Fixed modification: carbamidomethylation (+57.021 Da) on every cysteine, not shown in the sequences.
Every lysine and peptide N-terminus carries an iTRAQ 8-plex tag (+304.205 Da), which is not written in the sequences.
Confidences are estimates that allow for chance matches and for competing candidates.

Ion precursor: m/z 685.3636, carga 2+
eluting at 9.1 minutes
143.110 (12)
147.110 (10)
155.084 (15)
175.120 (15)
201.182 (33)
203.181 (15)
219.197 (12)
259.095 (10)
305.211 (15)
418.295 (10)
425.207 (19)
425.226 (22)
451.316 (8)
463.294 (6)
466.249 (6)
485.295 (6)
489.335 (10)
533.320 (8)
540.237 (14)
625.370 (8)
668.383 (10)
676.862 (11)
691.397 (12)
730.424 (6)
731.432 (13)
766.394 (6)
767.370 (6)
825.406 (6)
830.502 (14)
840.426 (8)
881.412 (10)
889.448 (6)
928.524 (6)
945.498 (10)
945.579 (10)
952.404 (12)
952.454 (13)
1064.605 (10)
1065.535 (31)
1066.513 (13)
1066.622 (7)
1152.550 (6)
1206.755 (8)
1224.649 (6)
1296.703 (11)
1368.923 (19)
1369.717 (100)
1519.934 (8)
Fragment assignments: y1 (175.120); y3 (425.207); y4 (540.237); y6 (767.370); y7 (881.412); y8 (952.454); b1 (418.295); b2 (489.335); b4 (731.432); b5 (830.502); prec-NH3++ (676.862); intact tag (305.211)
Proposed sequence: LANQVN[Deamidated]SYR
Probability correct: 0.98
PTMs: deamidation on N6; Chemical formula: C52[13C]7H96N17[15N]O19; Mass error: -13.0 ppm; Cleavages seen: 7 of 8; Species: Arachis hypogaea; Precursor neutral mass: 1368.713 Da; Order not shown by the fragments: S7-Y8

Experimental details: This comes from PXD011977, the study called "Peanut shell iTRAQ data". Material from Arachis hypogaea was analysed. The sample: run type: fraction series; material: shell; extract: high-pH reversed-phase peptide fraction; itraq channels: mixed treatment conditions. Proteins were proteolysed with trypsin. The measurements were made on TripleTOF 5600.